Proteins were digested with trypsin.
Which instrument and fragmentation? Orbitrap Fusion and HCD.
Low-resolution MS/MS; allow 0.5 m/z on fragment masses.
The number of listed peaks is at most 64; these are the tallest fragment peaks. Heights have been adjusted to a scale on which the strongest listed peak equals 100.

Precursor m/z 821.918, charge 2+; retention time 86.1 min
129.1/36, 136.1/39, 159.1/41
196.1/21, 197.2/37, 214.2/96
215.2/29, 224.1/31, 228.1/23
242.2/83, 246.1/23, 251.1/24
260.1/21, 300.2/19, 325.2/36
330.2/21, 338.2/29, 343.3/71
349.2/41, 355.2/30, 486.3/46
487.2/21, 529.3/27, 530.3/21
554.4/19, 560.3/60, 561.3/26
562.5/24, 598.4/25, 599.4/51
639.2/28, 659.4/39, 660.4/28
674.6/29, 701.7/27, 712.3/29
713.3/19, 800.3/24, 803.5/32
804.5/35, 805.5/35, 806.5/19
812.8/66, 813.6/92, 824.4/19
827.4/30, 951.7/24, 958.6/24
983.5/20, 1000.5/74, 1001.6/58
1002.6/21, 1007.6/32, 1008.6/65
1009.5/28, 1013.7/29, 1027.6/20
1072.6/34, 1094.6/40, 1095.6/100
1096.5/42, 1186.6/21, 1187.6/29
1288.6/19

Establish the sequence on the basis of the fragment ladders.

The neutral mass calculated from the precursor m/z 821.918 and charge 2+ is 1641.821 Da.

y ladder, starting at 19.018 for water plus a proton, read from the C-terminus:
y ion 349.2: +330.2 = residues left unassigned
y ion 486.3: +137.1 = H
y ion 599.4: +113.1 = L/I
y ion 712.3: +112.9 = L/I
y ion 827.4: +115.1 = D
y ion 958.6: +131.2 = M
y ion 1072.6: +114.0 = N
y ion 1187.6: +115.0 = D
y ion 1288.6: +101.0 = T
Whole peptide (MH+) minus the last y ion: 354.2 = residues left unassigned

The b series is read from the N-terminus and starts from a proton (1.007):
b2 242.2: +241.2 = a gap that could be K/Q + L/I
b3 355.2: +113.0 = L/I

Combined: <241.2>LTDNMDLLH<330.2>. These steps give only the mass of each gap. L stands for leucine or isoleucine, which have the same mass.

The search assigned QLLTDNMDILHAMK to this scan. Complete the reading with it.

241.2 = QL (calculated 241.143)
330.2 = AMK (calculated 330.173)
Calculated mass 1641.822 Da; observed 1641.821 Da.

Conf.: 99%
Annotation: 129.1 -> y1-H2O, 214.2 -> a2, 224.1 -> b2-H2O, 242.2 -> b2, 338.2 -> b3-NH3, 349.2 -> y3, 355.2 -> b3, 486.3 -> y4, 554.4 -> b5-NH3, 599.4 -> y5, 701.7 -> y12++, 712.3 -> y6, 812.8 -> precursor-H2O++, 827.4 -> y7, 958.6 -> y8, 1072.6 -> y9, 1187.6 -> y10, 1288.6 -> y11